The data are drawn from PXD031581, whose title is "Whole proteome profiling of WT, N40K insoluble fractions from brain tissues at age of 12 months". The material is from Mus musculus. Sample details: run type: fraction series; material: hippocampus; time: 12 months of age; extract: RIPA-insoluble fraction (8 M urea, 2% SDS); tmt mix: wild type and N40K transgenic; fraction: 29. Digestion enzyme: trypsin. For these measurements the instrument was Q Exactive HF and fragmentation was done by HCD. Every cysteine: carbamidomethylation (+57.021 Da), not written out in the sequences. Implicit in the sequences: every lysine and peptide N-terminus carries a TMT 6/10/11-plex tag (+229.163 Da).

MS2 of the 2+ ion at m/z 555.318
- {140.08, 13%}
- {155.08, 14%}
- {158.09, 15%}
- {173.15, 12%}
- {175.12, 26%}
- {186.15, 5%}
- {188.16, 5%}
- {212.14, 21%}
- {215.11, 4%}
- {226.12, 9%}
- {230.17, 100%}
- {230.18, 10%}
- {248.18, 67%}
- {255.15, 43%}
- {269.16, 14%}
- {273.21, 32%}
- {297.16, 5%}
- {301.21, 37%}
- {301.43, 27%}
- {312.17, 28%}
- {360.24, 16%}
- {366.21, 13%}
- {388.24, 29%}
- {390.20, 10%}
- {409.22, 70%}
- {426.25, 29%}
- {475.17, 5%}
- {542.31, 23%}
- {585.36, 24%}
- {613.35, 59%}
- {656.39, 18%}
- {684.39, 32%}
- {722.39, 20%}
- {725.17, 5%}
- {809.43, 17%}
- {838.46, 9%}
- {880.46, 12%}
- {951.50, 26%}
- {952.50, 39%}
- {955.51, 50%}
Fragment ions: 175.12 y(1) | 426.25 y(4) | 722.39 y(8) | 809.43 y(9) | 301.21 b(1) | 388.24 b(2) | 542.31 b(4) | 613.35 b(5) | 684.39 b(6) | 838.46 b(8) | 158.09 y(1)-NH3 | 255.15 y(2)-NH3 | 312.17 y(3)-NH3 | 409.22 y(4)-NH3 | 273.21 a(1) | 360.24 a(2) | 585.36 a(5) | 656.39 a(6) | 155.08 int. PG | 226.12 int. PGA | 297.16 int. PGAA | 230.17 intact tag
Putative peptide: ASPGAAPGPR (0.99)
Elemental formula: C45[13C]4H81N14[15N]O14 | Monoisotopic mass: 1108.6192 Da | Intensity explained: 66% | Protein: Leucine-rich repeat-containing protein 75A (Lrrc75a, Q7TSF4) | Location: 14-23 | Species: Mus musculus | Order taken from the database: P3-G4, P7-G8